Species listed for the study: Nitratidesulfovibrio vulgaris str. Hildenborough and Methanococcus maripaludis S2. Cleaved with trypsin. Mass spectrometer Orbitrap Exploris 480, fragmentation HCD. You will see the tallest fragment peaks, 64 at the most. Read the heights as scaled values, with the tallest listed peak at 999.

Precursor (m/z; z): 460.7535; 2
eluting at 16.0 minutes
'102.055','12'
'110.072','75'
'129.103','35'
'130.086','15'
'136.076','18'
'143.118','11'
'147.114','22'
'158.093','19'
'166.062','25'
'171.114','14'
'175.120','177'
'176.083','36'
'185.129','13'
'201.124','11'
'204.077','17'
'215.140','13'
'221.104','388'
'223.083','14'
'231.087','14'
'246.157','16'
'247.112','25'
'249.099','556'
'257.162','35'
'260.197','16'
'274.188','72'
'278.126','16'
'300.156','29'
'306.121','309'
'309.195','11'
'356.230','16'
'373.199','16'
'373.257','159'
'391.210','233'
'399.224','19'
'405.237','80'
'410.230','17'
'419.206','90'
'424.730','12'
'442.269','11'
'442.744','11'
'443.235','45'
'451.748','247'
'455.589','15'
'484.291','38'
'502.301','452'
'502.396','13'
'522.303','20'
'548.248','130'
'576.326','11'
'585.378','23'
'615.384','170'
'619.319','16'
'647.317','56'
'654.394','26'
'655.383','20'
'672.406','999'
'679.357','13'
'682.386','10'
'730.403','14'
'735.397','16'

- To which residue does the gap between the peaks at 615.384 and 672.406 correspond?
  The gap is 57.022, which matches glycine (G), residue mass 57.021.

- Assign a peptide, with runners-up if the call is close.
  [Gln->pyro-Glu]-QHGIEVVR
Posterior probability: 99%
Alternative assignments: none

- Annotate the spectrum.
  175.120: y1, 274.188: y2, 373.257: y3, 502.301: y4, 615.384: y5, 672.406: y6, 405.237: y7²⁺, 249.099: b2, 306.121: b3, 419.206: b4, 548.248: b5, 647.317: b6, 158.093: y1-NH3, 257.162: y2-NH3, 356.230: y3-NH3, 484.291: y4-H2O, 654.394: y6-H2O, 655.383: y6-NH3, 231.087: b2-H2O, 221.104: a2, 278.126: a3, 391.210: a4, 619.319: a6, 451.748: precursor-H2O²⁺, 143.118: internal GI-CO, 171.114: internal GI, 300.156: internal GIE, 399.224: internal GIEV, 102.055: immonium E, 110.072: immonium H